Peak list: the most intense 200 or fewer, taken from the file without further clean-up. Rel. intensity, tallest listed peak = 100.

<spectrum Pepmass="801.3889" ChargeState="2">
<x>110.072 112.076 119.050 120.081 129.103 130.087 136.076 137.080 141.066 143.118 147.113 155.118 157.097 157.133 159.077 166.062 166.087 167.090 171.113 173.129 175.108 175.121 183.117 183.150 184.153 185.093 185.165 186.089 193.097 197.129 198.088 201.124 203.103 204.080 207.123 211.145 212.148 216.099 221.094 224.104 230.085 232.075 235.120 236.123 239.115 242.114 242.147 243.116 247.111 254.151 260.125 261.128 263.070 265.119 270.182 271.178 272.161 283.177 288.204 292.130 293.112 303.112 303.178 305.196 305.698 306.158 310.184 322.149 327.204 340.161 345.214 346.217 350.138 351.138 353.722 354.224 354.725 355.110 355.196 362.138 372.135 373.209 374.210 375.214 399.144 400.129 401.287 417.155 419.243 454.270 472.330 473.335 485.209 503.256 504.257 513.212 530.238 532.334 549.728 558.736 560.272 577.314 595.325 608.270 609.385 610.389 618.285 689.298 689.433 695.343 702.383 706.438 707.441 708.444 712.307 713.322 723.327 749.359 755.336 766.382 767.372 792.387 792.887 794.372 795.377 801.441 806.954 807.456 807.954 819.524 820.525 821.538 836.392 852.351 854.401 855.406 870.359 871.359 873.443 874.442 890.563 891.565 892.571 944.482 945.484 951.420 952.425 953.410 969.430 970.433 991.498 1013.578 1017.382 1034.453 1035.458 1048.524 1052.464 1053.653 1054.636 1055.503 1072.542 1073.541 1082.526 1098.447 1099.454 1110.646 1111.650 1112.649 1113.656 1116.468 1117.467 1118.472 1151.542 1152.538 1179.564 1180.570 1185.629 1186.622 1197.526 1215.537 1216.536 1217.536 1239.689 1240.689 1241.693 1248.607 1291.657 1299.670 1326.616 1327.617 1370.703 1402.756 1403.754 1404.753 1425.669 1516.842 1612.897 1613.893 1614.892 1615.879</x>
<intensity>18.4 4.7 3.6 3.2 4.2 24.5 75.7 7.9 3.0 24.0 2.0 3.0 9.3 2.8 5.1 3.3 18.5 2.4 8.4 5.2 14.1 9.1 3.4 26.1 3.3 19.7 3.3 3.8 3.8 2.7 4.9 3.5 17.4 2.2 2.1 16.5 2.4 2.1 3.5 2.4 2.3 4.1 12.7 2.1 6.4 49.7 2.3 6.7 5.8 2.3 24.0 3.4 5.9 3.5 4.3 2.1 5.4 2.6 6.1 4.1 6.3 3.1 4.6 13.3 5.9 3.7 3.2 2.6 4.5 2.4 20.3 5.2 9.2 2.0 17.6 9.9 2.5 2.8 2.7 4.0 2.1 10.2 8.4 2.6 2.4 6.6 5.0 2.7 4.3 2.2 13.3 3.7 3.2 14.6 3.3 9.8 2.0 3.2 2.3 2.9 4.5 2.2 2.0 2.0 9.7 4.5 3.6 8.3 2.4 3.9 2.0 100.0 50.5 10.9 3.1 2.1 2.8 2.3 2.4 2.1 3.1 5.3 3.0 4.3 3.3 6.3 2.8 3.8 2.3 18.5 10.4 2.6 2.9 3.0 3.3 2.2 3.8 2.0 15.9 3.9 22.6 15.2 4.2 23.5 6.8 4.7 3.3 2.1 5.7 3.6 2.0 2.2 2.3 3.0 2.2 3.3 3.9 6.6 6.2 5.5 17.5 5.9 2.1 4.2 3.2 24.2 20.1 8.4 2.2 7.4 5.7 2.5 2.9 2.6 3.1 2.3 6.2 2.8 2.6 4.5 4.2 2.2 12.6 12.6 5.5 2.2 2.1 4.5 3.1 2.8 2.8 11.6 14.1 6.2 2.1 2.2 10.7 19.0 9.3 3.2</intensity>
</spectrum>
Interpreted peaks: y1 175.121 | a2 204.080 | b2 232.075 | b3 303.112 | y2 303.178 | b4-H2O 399.144 | b4-NH3 400.129 | b4 417.155 | y4 503.256 | y4 isotope 504.257 | b5-NH3 513.212 | b5 530.238 | y5 618.285 | b7-NH3 712.307 | p-H2O++ 792.387 | p-H2O++ isotope 792.887 | y8 873.443 | y8 isotope 874.442 | y9 944.482 | y9 isotope 945.484 | y10-NH3 1055.503 | y10 1072.542 | y10 isotope 1073.541 | y11 1185.629 | y11 isotope 1186.622 | y12 1299.670 | y13 1370.703
Sequences that fit:
1) QCANLQAAIADAEQR	very likely, 90%
Molecular formula: C64H108N22O24S
Calculated monoisotopic mass: 1600.7628 Da
Mass error: +0.3 ppm
Backbone bonds with an ion: 10 of 14
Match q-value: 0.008
Residues the ladder does not order: Q1-C2, A8-A10, A12-E13

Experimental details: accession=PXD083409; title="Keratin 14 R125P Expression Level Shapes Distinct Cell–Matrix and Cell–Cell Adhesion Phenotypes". In terms of species, the sample is from Homo sapiens. The sample: material: integrin adhesion complexes from keratinocytes; time: 72 h culture; extract: DTBP-crosslinked integrin adhesion complex isolation, in-gel trypsin digestion. Peptides were generated by digestion with trypsin. Analysis was carried out on Q Exactive HF.